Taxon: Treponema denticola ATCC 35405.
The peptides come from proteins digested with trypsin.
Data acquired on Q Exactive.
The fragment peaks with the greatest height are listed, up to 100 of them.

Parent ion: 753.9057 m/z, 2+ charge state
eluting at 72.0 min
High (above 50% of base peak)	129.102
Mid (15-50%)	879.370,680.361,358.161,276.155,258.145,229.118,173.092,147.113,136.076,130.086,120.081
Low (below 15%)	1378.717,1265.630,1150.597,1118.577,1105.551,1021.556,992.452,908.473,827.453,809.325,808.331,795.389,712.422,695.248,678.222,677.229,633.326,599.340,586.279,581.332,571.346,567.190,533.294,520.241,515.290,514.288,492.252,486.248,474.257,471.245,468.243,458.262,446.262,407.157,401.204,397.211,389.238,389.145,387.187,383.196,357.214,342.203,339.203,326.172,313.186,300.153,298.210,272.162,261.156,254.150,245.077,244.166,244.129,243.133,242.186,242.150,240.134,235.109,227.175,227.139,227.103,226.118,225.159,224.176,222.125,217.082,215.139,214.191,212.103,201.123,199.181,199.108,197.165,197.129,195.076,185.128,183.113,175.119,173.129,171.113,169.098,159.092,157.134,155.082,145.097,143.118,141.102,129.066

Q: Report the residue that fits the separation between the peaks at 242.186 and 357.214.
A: A gap of 115.028 fits aspartate (D), residue mass 115.027.

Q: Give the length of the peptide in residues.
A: Residues: 13.

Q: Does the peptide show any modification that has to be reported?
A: None.

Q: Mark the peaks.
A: 120.08 -> imm. F, 129.10 -> y1-H2O, 130.09 -> y1-NH3, 147.11 -> y1, 214.19 -> a2, 224.18 -> b2-H2O, 225.16 -> b2-NH3, 242.19 -> b2, 258.15 -> y2-H2O, 276.16 -> y2, 339.20 -> b3-H2O, 342.20 -> internal-IID, 357.21 -> b3, 358.16 -> internal-LDE, 387.19 -> internal-SGIE, 389.24 -> y3, 407.16 -> internal-DFSG, 446.26 -> y4, 468.24 -> b4-H2O, 471.25 -> internal-LDEI, 533.29 -> y5, 571.35 -> a5, 581.33 -> b5-H2O, 599.34 -> b5, 680.36 -> y6, 712.42 -> b6, 795.39 -> y7, 827.45 -> b7, 908.47 -> y8, 1021.56 -> y9, 1118.58 -> b10, 1150.60 -> y10, 1265.63 -> y11, 1378.72 -> y12

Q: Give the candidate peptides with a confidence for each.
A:
  KLDEIIDFSGIEK (confidence 0.99)